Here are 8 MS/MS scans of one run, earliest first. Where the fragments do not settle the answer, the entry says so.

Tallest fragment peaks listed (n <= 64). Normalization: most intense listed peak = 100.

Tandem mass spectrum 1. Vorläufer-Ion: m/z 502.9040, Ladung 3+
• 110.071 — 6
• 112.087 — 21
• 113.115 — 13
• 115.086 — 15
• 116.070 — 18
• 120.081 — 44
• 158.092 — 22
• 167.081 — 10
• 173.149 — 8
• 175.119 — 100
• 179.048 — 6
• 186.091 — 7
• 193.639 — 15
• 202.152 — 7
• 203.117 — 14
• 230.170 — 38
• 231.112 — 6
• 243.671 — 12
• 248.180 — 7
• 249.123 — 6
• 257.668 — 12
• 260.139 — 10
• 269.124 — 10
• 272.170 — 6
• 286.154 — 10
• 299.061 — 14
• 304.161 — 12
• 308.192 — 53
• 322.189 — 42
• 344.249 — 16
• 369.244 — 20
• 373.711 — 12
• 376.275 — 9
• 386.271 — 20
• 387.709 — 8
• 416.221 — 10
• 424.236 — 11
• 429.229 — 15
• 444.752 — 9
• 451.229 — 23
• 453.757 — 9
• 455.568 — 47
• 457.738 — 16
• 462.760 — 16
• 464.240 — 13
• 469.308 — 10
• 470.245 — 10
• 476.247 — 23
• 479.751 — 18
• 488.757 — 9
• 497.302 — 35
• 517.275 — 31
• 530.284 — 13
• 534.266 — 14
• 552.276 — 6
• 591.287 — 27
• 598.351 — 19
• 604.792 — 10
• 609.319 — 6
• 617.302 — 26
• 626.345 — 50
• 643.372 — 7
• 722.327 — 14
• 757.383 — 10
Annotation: {"y1": 175.12, "y2": 304.16, "y3": 451.23, "y4": 552.28, "b1": 386.27, "b1²⁺": 193.64, "b2²⁺": 257.67, "b3": 643.37, "b3²⁺": 322.19, "b4²⁺": 387.71, "y1-NH3": 158.09, "y2-H2O": 286.15, "y4-H2O": 534.27, "b2-NH3": 497.30, "b3-NH3": 626.35, "b4-NH3": 757.38, "b5-H3PO4²⁺": 429.23, "b6-H3PO4²⁺": 479.75, "p-H3PO4³⁺": 470.25, "internal TF-H2O": 231.11, "internal TF": 249.12, "R-NH3 immonium": 112.09, "F immonium": 120.08, "intact tag": 230.17}
Possible identities: {"[TMT6plex]-RQEMT[Phospho]TFER": 0.90, "[TMT6plex]-RQEMTT[Phospho]FER": 0.10}
Molecular formula: C57[13C]4H101N17[15N]O22PS | Precursor error: +0.1 ppm | Cleavages seen: 8 of 8 | Species: Homo sapiens

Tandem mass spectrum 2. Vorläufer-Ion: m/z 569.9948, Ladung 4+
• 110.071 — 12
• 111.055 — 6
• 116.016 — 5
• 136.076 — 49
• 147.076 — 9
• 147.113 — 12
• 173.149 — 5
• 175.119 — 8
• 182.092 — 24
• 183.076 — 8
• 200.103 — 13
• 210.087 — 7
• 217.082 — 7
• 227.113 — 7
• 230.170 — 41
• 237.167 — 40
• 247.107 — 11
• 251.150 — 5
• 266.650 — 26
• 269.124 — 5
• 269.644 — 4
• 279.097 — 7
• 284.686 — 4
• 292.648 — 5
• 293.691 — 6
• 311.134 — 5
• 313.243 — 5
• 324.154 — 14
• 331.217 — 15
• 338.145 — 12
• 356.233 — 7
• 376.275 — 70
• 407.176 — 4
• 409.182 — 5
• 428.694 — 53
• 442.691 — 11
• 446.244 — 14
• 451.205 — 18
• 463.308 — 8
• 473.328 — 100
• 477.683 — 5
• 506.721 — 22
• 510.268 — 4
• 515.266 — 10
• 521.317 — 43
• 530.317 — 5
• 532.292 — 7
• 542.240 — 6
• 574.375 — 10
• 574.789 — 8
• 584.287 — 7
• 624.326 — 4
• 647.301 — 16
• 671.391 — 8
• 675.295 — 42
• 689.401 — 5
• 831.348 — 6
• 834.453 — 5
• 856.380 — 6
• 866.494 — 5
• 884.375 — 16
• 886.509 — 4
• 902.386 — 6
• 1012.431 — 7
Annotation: {"y1": 376.28, "y2": 473.33, "y2²⁺": 237.17, "y3": 574.38, "y4": 689.40, "b1": 331.22, "b2": 446.24, "y4-H2O": 671.39, "y5-H2O": 834.45, "b3-H3PO4": 515.27, "b4-H3PO4": 675.30, "Y immonium": 136.08, "intact tag": 230.17}
Possible identities: {"[TMT6plex]-TDS[Phospho]C[Carbamidomethyl]SS[Phospho]AQAQYDTPK[TMT6plex]": 0.45, "[TMT6plex]-TDS[Phospho]C[Carbamidomethyl]S[Phospho]SAQAQYDTPK[TMT6plex]": 0.35, "[TMT6plex]-TDSC[Carbamidomethyl]S[Phospho]S[Phospho]AQAQYDTPK[TMT6plex]": 0.05}
Species: Homo sapiens

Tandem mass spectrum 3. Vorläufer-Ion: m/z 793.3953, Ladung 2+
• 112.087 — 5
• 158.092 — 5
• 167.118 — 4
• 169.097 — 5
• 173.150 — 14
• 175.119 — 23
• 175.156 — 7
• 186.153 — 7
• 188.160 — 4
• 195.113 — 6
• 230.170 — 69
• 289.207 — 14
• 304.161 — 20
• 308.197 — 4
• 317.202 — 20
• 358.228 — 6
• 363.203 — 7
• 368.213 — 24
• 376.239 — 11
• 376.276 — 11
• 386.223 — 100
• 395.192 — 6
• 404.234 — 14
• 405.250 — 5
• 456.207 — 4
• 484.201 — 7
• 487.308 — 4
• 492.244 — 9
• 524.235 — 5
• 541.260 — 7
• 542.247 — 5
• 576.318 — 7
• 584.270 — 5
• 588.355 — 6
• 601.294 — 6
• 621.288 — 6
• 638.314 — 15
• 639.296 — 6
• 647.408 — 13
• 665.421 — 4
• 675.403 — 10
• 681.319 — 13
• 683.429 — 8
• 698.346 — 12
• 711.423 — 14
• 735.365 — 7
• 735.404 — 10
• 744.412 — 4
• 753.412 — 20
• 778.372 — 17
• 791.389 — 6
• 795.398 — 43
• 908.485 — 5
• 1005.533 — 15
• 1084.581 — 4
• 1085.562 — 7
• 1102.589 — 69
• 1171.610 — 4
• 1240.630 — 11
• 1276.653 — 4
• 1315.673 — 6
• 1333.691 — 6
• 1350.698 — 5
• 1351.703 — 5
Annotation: {"y1": 175.12, "y2": 304.16, "y5": 601.29, "y6": 698.35, "y7": 795.40, "y8": 908.49, "y9": 1005.53, "y10": 1102.59, "b1": 317.20, "b2": 484.20, "b5": 791.39, "y1-NH3": 158.09, "y5-NH3": 584.27, "y6-NH3": 681.32, "y7-NH3": 778.37, "y10-H2O": 1084.58, "y10-NH3": 1085.56, "y11-H3PO4": 1171.61, "b2-H3PO4": 386.22, "a1": 289.21, "a2": 456.21, "p-H3PO4²⁺": 744.41, "internal PP-CO": 167.12, "internal PA": 169.10, "internal PP": 195.11, "internal PPL": 308.20, "internal PPPA": 363.20, "internal PPAE": 395.19, "internal PPLP": 405.25, "internal PPPAE": 492.24, "internal PPAEE": 524.24, "internal PPPAEE": 621.29, "R-NH3 immonium": 112.09, "intact tag": 230.17}
Possible identities: {"[TMT6plex]-SS[Phospho]PPLPPPAEER": 0.99}
Molecular formula: C64[13C]4H110N16[15N]O24P | Precursor error: +0.5 ppm | Cleavages seen: 9 of 11 | Species: Homo sapiens

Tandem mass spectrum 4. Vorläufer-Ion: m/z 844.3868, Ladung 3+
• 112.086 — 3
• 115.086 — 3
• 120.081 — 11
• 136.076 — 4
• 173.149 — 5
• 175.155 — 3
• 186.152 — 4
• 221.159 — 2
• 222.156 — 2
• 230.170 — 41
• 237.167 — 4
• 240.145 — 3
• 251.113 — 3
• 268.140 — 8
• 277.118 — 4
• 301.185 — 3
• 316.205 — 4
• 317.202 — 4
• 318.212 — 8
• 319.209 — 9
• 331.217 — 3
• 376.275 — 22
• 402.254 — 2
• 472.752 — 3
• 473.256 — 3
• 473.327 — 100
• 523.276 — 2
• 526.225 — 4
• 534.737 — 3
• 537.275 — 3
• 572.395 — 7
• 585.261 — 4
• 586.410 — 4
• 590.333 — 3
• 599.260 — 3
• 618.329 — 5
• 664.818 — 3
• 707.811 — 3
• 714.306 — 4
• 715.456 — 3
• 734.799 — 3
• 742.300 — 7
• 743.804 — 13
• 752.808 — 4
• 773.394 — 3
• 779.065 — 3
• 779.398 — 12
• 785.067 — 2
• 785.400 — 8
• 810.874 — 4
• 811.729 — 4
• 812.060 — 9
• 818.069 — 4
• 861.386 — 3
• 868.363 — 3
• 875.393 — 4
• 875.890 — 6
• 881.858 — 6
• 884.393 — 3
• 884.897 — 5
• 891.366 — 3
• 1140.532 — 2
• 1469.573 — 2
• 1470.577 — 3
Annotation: {"y1": 376.28, "y2": 473.33, "y2²⁺": 237.17, "y3": 586.41, "y4": 715.46, "b1": 331.22, "b2": 402.25, "b4": 618.33, "b7-H3PO4²⁺": 472.75, "b8-H3PO4²⁺": 537.28, "a4": 590.33, "p-H3PO4³⁺": 811.73, "R-NH3 immonium": 112.09, "Y immonium": 136.08, "intact tag": 230.17, "b7-H3PO4²⁺+i": 473.26, "p-H3PO4³⁺+i": 812.06}
Possible identities: {"[TMT6plex]-TASETRS[Phospho]EGSEY[Phospho]EEIPK[TMT6plex]": 0.40, "[TMT6plex]-TASETRS[Phospho]EGS[Phospho]EYEEIPK[TMT6plex]": 0.25, "[TMT6plex]-TASET[Phospho]RSEGSEY[Phospho]EEIPK[TMT6plex]": 0.15, "[TMT6plex]-TASET[Phospho]RSEGS[Phospho]EYEEIPK[TMT6plex]": 0.15}
Species: Homo sapiens

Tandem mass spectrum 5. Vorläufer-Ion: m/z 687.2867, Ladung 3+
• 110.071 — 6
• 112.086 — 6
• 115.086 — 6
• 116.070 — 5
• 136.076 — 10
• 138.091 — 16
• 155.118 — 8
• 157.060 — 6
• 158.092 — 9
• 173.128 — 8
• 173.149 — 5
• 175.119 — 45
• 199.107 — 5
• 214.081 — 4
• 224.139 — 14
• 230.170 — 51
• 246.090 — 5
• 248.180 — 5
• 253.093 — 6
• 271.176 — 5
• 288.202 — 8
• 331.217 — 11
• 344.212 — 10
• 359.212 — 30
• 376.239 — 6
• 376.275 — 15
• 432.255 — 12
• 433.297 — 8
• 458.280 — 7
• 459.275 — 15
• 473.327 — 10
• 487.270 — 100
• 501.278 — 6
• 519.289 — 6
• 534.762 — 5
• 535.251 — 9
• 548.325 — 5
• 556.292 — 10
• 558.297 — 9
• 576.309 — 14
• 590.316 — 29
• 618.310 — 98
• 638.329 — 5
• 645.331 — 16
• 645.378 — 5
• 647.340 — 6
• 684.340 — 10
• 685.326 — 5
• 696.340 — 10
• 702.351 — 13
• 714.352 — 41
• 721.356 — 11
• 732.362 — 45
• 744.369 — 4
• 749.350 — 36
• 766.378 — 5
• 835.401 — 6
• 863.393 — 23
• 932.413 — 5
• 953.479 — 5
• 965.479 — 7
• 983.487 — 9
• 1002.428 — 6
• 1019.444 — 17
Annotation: {"y1": 175.12, "y2": 288.20, "y4": 432.26, "y5": 519.29, "y6": 576.31, "b1": 359.21, "b2": 487.27, "b3": 618.31, "b4": 749.35, "b5": 863.39, "y1-NH3": 158.09, "y2-NH3": 271.18, "y5-H2O": 501.28, "y6-H2O": 558.30, "y7-H3PO4": 645.33, "y8-H3PO4": 732.36, "b6-H3PO4": 932.41, "b7-H3PO4": 1019.44, "a1": 331.22, "a2": 459.28, "a3": 590.32, "a4": 721.36, "a5": 835.40, "internal MN": 246.09, "R-NH3 immonium": 112.09, "intact tag": 230.17}
Possible identities: {"[TMT6plex]-EQMMNS[Phospho]SISS[Phospho]GSGSLR": 0.50, "[TMT6plex]-EQMMNSS[Phospho]ISS[Phospho]GSGSLR": 0.40}
Species: Homo sapiens

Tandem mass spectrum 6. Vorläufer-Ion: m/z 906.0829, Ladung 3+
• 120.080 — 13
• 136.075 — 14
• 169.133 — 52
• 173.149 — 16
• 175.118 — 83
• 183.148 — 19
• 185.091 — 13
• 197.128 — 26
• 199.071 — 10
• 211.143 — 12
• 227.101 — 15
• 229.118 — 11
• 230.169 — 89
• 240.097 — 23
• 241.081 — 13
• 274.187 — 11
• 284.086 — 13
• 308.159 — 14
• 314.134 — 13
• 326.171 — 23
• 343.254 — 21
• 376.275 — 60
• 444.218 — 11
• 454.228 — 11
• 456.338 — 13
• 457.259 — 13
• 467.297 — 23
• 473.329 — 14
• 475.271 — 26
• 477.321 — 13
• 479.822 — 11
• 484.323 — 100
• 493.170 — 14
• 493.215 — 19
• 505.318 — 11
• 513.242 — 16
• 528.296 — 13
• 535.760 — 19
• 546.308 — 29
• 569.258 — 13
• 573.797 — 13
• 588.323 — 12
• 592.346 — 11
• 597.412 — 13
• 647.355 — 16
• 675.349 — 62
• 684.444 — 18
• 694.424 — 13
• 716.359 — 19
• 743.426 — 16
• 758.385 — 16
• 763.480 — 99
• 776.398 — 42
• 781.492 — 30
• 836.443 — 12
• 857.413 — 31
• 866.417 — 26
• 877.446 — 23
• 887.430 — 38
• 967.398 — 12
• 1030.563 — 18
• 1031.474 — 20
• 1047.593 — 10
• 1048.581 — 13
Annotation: {"y1": 175.12, "y2": 274.19, "y4": 484.32, "y5": 597.41, "y6": 684.44, "y7": 781.49, "y15²⁺": 866.42, "b3": 475.27, "b4": 546.31, "b5": 675.35, "y4-NH3": 467.30, "y7-H2O": 763.48, "y15-H2O²⁺": 857.41, "b3-H2O": 457.26, "b4-H2O": 528.30, "b6-H3PO4": 758.39, "b7-H3PO4": 887.43, "b7-H2O": 967.40, "a5": 647.36, "internal PV-CO": 169.13, "internal LP-CO": 183.15, "internal PS": 185.09, "internal PV": 197.13, "internal LP": 211.14, "internal EP": 227.10, "internal VE": 229.12, "internal EPV-H2O": 308.16, "internal EPV": 326.17, "internal PVEQ": 454.23, "internal PVEQD": 569.26, "intact tag": 230.17}
Possible identities: {"[TMT6plex]-SGTAET[Phospho]EPVEQDS[Phospho]SQPSLPLVR": 0.45, "[TMT6plex]-SGTAET[Phospho]EPVEQDSS[Phospho]QPSLPLVR": 0.40, "[TMT6plex]-SGTAETEPVEQDS[Phospho]S[Phospho]QPSLPLVR": 0.10}
Species: Homo sapiens

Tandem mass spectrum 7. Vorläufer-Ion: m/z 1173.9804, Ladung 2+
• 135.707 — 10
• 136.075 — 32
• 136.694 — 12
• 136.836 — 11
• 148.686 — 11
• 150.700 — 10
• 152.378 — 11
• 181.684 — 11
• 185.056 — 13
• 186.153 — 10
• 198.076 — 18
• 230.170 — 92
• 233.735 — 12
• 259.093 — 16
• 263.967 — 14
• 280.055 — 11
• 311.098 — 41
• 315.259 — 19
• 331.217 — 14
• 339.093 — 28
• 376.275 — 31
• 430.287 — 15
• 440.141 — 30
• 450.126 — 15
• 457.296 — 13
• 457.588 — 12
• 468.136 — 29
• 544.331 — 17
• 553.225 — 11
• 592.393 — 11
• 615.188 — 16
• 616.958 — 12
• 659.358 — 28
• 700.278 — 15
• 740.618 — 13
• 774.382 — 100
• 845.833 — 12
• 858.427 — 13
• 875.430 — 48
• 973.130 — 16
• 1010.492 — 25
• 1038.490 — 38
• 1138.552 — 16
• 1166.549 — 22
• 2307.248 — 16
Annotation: {"b2": 457.30, "b3": 544.33, "b4": 659.36, "b5": 774.38, "b6": 875.43, "b7": 1038.49, "b8": 1166.55, "y2-H2O": 259.09, "a1": 315.26, "a7": 1010.49, "a8": 1138.55, "Y immonium": 136.08, "intact tag": 230.17}
Possible identities: {"[TMT6plex]-LNSDDTYQTALLS[Phospho]GS[Phospho]DEE": 0.35, "[TMT6plex]-LNSDDTYQT[Phospho]ALLSGS[Phospho]DEE": 0.30, "[TMT6plex]-LNSDDTYQT[Phospho]ALLS[Phospho]GSDEE": 0.25}
Species: Homo sapiens

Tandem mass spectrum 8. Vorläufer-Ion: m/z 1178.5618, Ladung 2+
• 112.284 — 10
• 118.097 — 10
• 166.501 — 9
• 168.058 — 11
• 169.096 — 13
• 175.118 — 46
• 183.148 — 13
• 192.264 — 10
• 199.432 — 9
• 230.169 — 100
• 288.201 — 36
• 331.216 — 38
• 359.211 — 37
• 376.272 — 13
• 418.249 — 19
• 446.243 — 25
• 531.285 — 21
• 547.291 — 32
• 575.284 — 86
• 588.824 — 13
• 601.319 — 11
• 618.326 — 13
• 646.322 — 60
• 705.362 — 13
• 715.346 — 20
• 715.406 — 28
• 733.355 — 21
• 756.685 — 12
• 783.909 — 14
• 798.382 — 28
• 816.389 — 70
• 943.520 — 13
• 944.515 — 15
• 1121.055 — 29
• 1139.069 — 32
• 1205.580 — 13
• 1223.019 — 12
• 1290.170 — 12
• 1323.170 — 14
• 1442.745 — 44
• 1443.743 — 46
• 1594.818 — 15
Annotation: {"y1": 175.12, "y2": 288.20, "y5": 531.29, "y7": 715.41, "y9": 943.52, "y14": 1442.75, "b1": 359.21, "b2": 446.24, "b3": 575.28, "b4": 646.32, "b5": 733.36, "b5-H2O": 715.35, "b6-H3PO4": 816.39, "a1": 331.22, "a2": 418.25, "a3": 547.29, "a4": 618.33, "a5": 705.36, "intact tag": 230.17, "y14+i": 1443.74}
Possible identities: {"[TMT6plex]-ESEAST[Phospho]PTATEVEALGGELR": 0.98}
Molecular formula: C92[13C]4H160N24[15N]O41P | Precursor error: +1.9 ppm | Cleavages seen: 11 of 19 | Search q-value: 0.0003 | Species: Homo sapiens

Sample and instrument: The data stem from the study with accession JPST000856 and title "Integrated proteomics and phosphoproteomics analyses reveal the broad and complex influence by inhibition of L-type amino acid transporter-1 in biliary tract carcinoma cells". Organism of origin: Homo sapiens. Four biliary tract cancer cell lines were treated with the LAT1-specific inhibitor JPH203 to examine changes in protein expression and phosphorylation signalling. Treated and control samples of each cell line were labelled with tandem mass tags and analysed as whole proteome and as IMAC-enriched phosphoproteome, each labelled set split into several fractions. The sample: strain: HuCCT1; material: biliary tract cancer cells; extract: IMAC phosphopeptide enrichment. Digestion enzyme: trypsin. The instrument was Q Exactive.